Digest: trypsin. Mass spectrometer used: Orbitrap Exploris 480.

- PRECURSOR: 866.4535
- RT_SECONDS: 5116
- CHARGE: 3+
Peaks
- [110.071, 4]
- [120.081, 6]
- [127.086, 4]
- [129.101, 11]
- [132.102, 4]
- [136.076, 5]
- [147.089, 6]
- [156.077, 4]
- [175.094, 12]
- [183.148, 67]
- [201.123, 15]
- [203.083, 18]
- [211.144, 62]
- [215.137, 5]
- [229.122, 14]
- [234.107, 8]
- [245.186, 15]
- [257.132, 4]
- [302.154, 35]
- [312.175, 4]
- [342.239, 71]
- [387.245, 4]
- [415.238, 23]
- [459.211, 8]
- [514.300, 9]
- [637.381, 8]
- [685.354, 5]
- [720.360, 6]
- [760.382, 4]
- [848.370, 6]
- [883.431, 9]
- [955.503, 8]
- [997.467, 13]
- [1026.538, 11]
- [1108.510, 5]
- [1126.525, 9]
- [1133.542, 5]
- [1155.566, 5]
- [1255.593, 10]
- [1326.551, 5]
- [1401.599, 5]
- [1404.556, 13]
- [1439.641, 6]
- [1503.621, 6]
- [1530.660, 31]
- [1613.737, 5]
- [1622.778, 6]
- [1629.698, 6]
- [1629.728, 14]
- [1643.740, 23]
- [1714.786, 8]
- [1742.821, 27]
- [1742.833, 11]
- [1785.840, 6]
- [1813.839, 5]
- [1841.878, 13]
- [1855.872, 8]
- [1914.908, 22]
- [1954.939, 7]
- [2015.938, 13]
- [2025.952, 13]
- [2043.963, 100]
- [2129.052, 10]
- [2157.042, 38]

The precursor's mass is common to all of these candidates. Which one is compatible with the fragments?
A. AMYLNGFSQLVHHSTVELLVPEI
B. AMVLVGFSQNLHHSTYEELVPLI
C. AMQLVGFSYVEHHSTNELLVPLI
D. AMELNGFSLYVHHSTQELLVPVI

Best fit: B
b and y ions matched in the spectrum: 4 for A, 9 for B, 7 for C and 3 for D.

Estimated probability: 99%
Ions assigned:
mz,ion
132.102,y1+
245.186,y2+
342.239,y3+
203.083,b2+
302.154,b3+
415.238,b4+
1914.908,b17+
2043.963,b18+
2157.042,b19+
2025.952,b18-H2O+
387.245,a4+
2129.052,a19+
183.148,internal-PL-CO
211.144,internal-PL
110.071,imm(H)
120.081,imm(F)
136.076,imm(Y)